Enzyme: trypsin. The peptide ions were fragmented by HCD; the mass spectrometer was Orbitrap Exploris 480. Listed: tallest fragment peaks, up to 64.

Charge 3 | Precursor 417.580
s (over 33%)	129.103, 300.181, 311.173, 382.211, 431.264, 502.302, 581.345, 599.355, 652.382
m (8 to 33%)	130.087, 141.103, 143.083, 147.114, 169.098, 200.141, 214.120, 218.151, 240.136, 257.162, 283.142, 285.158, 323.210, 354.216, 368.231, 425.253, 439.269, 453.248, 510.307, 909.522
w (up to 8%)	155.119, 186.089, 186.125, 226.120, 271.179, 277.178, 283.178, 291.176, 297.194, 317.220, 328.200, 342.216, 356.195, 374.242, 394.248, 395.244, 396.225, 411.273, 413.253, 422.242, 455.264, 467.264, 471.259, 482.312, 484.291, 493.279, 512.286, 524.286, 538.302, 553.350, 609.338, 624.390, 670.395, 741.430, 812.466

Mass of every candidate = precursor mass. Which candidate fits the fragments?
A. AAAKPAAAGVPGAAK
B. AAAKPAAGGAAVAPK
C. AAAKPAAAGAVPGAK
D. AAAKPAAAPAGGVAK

Best fit: D
Matched b and y ions per candidate: 17 for A, 13 for B, 17 for C and 21 for D.

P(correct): 0.99
Peak annotations: 129.103 (y1-H2O), 130.087 (y1-NH3), 141.103 (internal-PA-CO), 143.083 (b2), 147.114 (y1), 169.098 (internal-PA), 186.089 (internal-AGG), 186.125 (a3), 200.141 (y2-H2O), 214.120 (b3), 218.151 (y2), 226.120 (internal-PAG), 240.136 (internal-PAA), 271.179 (internal-AAK), 283.142 (internal-PAGG), 285.158 (internal-AGGV), 291.176 (b7++), 297.194 (internal-AKP), 300.181 (y7++), 311.173 (internal-PAAA), 317.220 (y3), 342.216 (b4), 368.231 (internal-AAKP), 374.242 (y4), 382.211 (internal-PAGGV), 411.273 (a5), 422.242 (b5-NH3), 431.264 (y5), 439.269 (b5), 453.248 (internal-PAGGVA), 455.264 (y11++), 482.312 (a6), 493.279 (b6-NH3), 502.302 (y6), 510.307 (b6), 553.350 (a7), 581.345 (b7), 599.355 (y7), 624.390 (a8), 652.382 (b8), 670.395 (y8), 741.430 (y9), 812.466 (y10), 909.522 (y11)